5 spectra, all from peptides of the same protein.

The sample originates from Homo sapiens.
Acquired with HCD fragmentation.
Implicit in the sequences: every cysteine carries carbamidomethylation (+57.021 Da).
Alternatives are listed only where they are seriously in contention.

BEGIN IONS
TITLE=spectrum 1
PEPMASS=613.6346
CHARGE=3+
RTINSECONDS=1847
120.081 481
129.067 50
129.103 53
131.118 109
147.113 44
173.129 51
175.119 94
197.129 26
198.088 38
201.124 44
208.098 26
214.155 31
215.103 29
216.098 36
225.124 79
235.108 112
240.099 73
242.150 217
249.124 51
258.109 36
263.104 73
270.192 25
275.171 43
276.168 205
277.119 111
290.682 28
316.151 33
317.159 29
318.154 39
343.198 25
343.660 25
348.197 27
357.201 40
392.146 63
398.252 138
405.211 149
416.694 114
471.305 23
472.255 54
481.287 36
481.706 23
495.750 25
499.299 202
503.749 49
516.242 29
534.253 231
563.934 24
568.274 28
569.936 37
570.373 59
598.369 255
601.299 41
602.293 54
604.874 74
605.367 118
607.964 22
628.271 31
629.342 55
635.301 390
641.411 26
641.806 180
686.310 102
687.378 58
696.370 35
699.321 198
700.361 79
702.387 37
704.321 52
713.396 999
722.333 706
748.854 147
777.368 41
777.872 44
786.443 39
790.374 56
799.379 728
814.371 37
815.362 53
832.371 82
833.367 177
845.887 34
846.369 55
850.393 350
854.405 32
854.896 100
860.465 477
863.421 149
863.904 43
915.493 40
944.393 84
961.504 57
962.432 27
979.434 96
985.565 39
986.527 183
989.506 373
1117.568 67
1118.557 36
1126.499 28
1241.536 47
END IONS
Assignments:
| m/z | ion |
|---|---|
| 175.12 | y1 |
| 276.17 | y2 |
| 405.21 | y3 |
| 534.25 | y4 |
| 635.30 | y5 |
| 318.15 | y5++ |
| 722.33 | y6 |
| 850.39 | y7 |
| 979.43 | y8 |
| 1126.50 | y9 |
| 1241.54 | y10 |
| 270.19 | b2 |
| 398.25 | b3 |
| 499.30 | b4 |
| 598.37 | b5 |
| 713.40 | b6 |
| 357.20 | b6++ |
| 860.47 | b7 |
| 989.51 | b8 |
| 1117.57 | b9 |
| 516.24 | y4-H2O |
| 704.32 | y6-H2O |
| 833.37 | y7-NH3 |
| 416.69 | y7-H2O++ |
| 481.71 | y8-NH3++ |
| 481.29 | b4-H2O |
| 290.68 | b5-H2O++ |
| 696.37 | b6-NH3 |
| 348.20 | b6-H2O++ |
| 471.31 | a4 |
| 570.37 | a5 |
| 607.96 | precursor-NH3+++ |
| 173.13 | internal-TV-CO |
| 198.09 | internal-QS-H2O |
| 201.12 | internal-TV |
| 214.16 | internal-LQ-CO |
| 215.10 | internal-VD |
| 216.10 | internal-QS |
| 235.11 | internal-DF-CO |
| 240.10 | internal-EQ-H2O |
| 242.15 | internal-LQ |
| 249.12 | internal-FE-CO |
| 258.11 | internal-EQ |
| 263.10 | internal-DF |
| 277.12 | internal-FE |
| 316.15 | internal-TVD |
| 343.20 | internal-LQT |
| 392.15 | internal-DFE |
| 120.08 | imm F |
Match: RLQTVDFEQSTEETR
Assignment confidence: firm, 99%
Not ruled out: n/a

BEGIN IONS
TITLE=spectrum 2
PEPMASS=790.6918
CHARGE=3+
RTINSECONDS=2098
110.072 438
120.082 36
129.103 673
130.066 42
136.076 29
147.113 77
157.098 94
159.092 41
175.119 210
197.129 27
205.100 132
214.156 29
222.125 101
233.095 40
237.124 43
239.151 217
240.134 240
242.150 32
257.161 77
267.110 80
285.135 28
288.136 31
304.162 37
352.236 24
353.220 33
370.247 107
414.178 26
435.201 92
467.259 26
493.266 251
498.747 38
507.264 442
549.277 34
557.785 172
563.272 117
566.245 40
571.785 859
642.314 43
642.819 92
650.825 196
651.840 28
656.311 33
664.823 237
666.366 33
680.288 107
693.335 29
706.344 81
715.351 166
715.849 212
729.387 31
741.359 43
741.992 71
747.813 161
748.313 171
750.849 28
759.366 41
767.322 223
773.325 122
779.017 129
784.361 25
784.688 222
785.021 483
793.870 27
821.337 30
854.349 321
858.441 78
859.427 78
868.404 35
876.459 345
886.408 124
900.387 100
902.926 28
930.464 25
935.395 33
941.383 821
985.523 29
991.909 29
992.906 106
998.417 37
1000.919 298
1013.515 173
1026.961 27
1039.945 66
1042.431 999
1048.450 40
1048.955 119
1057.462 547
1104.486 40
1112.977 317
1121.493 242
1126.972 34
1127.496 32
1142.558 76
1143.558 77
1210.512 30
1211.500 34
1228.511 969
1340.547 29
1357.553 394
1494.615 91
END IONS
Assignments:
| m/z | ion |
|---|---|
| 175.12 | y1 |
| 304.16 | y2 |
| 435.20 | y3 |
| 566.25 | y4 |
| 680.29 | y5 |
| 767.32 | y6 |
| 854.35 | y7 |
| 941.38 | y8 |
| 1042.43 | y9 |
| 1228.51 | y10 |
| 1357.55 | y11 |
| 1494.62 | y12 |
| 747.81 | y12++ |
| 821.34 | y13++ |
| 900.39 | y15++ |
| 1000.92 | y17++ |
| 1057.46 | y18++ |
| 1121.49 | y19++ |
| 257.16 | b2 |
| 370.25 | b3 |
| 729.39 | b7 |
| 876.46 | b8 |
| 1013.52 | b9 |
| 507.26 | b9++ |
| 1142.56 | b10 |
| 571.79 | b10++ |
| 664.82 | b11++ |
| 715.35 | b12++ |
| 902.93 | b16++ |
| 1210.51 | y10-H2O |
| 1211.50 | y10-NH3 |
| 991.91 | y17-H2O++ |
| 1048.45 | y18-H2O++ |
| 1048.96 | y18-NH3++ |
| 1112.98 | y19-NH3++ |
| 239.15 | b2-H2O |
| 240.13 | b2-NH3 |
| 352.24 | b3-H2O |
| 353.22 | b3-NH3 |
| 467.26 | b4-NH3 |
| 858.44 | b8-H2O |
| 859.43 | b8-NH3 |
| 498.75 | b9-NH3++ |
| 563.27 | b10-NH3++ |
| 656.31 | b11-NH3++ |
| 706.34 | b12-H2O++ |
| 793.87 | b14-NH3++ |
| 985.52 | a9 |
| 784.69 | precursor-H2O+++ |
| 785.02 | precursor-NH3+++ |
| 214.16 | internal-QL-CO |
| 242.15 | internal-QL |
| 267.11 | internal-HE |
| 285.14 | internal-FH |
| 288.14 | internal-WT |
| 414.18 | internal-FHE |
| 110.07 | imm H |
| 120.08 | imm F |
| 159.09 | imm W |
| 715.85 | b12++ M+1 |
| 748.31 | y12++ M+1 |
| 1143.56 | b10 M+1 |
Match: KQLNSGTFHEWTSSSNMMER
Assignment confidence: firm, 99%
Not ruled out: n/a

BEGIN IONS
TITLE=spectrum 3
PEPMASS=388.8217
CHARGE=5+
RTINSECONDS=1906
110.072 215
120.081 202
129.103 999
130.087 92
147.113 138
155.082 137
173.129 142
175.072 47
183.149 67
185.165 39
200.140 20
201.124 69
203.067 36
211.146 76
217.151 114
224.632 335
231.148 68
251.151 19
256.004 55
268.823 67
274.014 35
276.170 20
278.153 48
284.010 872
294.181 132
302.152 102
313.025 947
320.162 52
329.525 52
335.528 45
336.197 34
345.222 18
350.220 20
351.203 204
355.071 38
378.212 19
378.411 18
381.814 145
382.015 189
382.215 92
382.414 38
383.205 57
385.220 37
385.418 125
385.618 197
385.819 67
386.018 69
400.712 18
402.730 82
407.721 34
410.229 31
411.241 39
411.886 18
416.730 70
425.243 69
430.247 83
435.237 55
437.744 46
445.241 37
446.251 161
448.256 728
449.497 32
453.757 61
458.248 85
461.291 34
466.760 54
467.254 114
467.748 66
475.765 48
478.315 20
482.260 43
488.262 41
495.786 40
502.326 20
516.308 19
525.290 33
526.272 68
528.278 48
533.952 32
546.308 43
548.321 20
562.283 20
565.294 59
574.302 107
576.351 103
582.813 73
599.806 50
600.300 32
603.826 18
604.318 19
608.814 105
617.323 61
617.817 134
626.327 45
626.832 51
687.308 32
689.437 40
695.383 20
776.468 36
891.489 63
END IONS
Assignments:
| m/z | ion |
|---|---|
| 147.11 | y1 |
| 294.18 | y2 |
| 351.20 | y3 |
| 448.26 | y4 |
| 224.63 | y4++ |
| 576.35 | y5 |
| 689.44 | y6 |
| 345.22 | y6++ |
| 776.47 | y7 |
| 891.49 | y8 |
| 446.25 | y8++ |
| 495.79 | y9++ |
| 546.31 | y10++ |
| 410.23 | y11+++ |
| 488.26 | y13+++ |
| 533.95 | y14+++ |
| 478.32 | b4 |
| 425.24 | b7++ |
| 475.77 | b8++ |
| 582.81 | b10++ |
| 626.33 | b11++ |
| 129.10 | y1-H2O |
| 130.09 | y1-NH3 |
| 276.17 | y2-H2O |
| 430.25 | y4-H2O |
| 211.15 | b2-NH3 |
| 461.29 | b4-NH3 |
| 231.15 | b4-NH3++ |
| 695.38 | b6-NH3 |
| 416.73 | b7-NH3++ |
| 466.76 | b8-H2O++ |
| 467.25 | b8-NH3++ |
| 574.30 | b10-NH3++ |
| 617.32 | b11-H2O++ |
| 617.82 | b11-NH3++ |
| 385.22 | precursor-H2O^5 |
| 385.42 | precursor-NH3^5 |
| 302.15 | internal-PGF |
| 350.22 | internal-VLH |
| 110.07 | imm H |
| 120.08 | imm F |
| 385.62 | precursor-NH3^5 M+1 |
| 385.82 | precursor-NH3^5 M+2 |
| 386.02 | precursor-NH3^5 M+3 |
| 626.83 | b11++ M+1 |
Match: KVLHFSHTVDSLKPGFK
Assignment confidence: firm, 99%
Not ruled out: n/a

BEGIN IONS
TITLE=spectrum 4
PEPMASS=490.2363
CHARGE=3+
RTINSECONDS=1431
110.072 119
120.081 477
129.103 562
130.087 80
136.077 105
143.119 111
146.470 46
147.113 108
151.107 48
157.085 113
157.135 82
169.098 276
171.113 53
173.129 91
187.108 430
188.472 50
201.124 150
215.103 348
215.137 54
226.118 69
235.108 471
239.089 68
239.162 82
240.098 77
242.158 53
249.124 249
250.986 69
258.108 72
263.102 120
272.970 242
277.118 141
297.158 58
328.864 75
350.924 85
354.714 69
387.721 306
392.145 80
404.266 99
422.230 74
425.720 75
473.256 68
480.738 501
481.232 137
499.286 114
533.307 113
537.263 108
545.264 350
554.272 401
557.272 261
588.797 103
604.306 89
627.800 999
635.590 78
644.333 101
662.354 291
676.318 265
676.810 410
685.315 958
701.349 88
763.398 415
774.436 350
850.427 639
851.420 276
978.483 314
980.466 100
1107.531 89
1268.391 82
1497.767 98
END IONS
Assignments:
| m/z | ion |
|---|---|
| 147.11 | y1 |
| 404.27 | y3 |
| 533.31 | y4 |
| 662.35 | y5 |
| 763.40 | y6 |
| 850.43 | y7 |
| 425.72 | y7++ |
| 978.48 | y8 |
| 1107.53 | y9 |
| 554.27 | y9++ |
| 627.80 | y10++ |
| 685.32 | y11++ |
| 215.10 | b2 |
| 129.10 | y1-H2O |
| 130.09 | y1-NH3 |
| 644.33 | y5-H2O |
| 480.74 | y8-H2O++ |
| 481.23 | y8-NH3++ |
| 545.26 | y9-H2O++ |
| 676.32 | y11-H2O++ |
| 676.81 | y11-NH3++ |
| 187.11 | a2 |
| 235.11 | internal-DF-CO |
| 240.10 | internal-EQ-H2O |
| 249.12 | internal-FE-CO |
| 258.11 | internal-EQ |
| 263.10 | internal-DF |
| 277.12 | internal-FE |
| 392.15 | internal-DFE |
| 120.08 | imm F |
Match: VDFEQSTEETRK
Assignment confidence: firm, 99%
Not ruled out: n/a

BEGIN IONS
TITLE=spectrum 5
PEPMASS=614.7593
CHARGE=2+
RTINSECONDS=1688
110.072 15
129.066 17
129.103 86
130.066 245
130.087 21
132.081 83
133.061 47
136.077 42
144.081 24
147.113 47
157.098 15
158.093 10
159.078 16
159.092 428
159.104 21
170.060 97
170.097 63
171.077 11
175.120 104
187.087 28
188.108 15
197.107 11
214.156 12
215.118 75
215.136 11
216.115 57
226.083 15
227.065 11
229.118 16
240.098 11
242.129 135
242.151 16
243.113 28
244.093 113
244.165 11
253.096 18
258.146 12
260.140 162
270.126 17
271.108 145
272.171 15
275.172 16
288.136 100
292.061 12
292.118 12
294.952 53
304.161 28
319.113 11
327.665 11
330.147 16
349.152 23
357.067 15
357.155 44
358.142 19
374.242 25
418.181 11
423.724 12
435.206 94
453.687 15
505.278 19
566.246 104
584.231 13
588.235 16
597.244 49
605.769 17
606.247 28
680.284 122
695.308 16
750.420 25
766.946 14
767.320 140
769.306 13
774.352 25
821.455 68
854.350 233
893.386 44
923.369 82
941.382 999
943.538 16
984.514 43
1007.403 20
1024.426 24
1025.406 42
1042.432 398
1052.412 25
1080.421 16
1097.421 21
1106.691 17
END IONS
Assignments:
| m/z | ion |
|---|---|
| 175.12 | y1 |
| 304.16 | y2 |
| 435.21 | y3 |
| 566.25 | y4 |
| 680.28 | y5 |
| 767.32 | y6 |
| 854.35 | y7 |
| 941.38 | y8 |
| 1042.43 | y9 |
| 288.14 | b2 |
| 158.09 | y1-NH3 |
| 418.18 | y3-NH3 |
| 923.37 | y8-H2O |
| 1024.43 | y9-H2O |
| 1025.41 | y9-NH3 |
| 270.13 | b2-H2O |
| 357.16 | b3-H2O |
| 260.14 | a2 |
| 606.25 | precursor-NH3++ |
| 159.09 | imm W |
Match: WTSSSNMMER
Assignment confidence: firm, 99%
Not ruled out: n/a

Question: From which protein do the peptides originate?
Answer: Serpin B11 (SERPINB11, Q96P15).

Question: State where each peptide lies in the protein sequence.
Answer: KVLHFSHTVDSLKPGFK (56-72), RLQTVDFEQSTEETR (132-146), VDFEQSTEETRK (136-147), KQLNSGTFHEWTSSSNMMER (261-280), WTSSSNMMER (271-280).

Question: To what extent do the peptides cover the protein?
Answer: 53 of 392 amino acid residues (14%).